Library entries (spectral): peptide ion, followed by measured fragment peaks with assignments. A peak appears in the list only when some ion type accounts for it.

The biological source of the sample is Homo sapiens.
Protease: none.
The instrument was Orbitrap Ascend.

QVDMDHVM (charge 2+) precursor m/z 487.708
110.071	32	immonium H
200.140	15	a2
386.186	9	y3
501.213	16	y4
571.218	26	b5-H2O
632.254	12	y5
708.277	100	b6-H2O
726.289	16	b6
747.281	52	y6
807.347	25	b7-H2O
Confidence: confident, 99%

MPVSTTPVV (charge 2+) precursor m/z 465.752
118.086	28	y1
169.134	23	int(PV-CO)
197.129	12	int(PV)
217.155	5	y2
266.150	3	int(PVS-H2O)
284.161	7	int(PVS)
314.208	10	y3
328.169	21	b3
385.209	7	int(PVST)
415.201	8	b4
486.255	14	int(PVSTT)
498.240	8	b5-H2O
516.251	7	b5
589.302	5	a6
599.286	100	b6-H2O
617.297	85	b6
696.338	10	b7-H2O
795.416	4	b8-H2O
813.414	11	b8
Confidence: confident, 98%

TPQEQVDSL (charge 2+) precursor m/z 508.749
132.102	59	y1
201.124	44	y2-H2O
219.134	100	y2
327.168	19	b3
355.162	21	int(PQE)
472.204	16	int(EQVD)
584.271	54	b5
683.338	50	b6
798.368	81	b7
867.395	31	b8-H2O
Confidence: fairly confident, 90%

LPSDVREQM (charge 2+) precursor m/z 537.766
150.059	2	y1
183.149	3	a2
211.144	3	b2
563.261	2	y4
662.330	16	y5
777.357	8	y6
864.388	40	y7
944.415	3	y8-NH3
961.440	100	y8
1074.524	17	precursor
Confidence: confident, 99%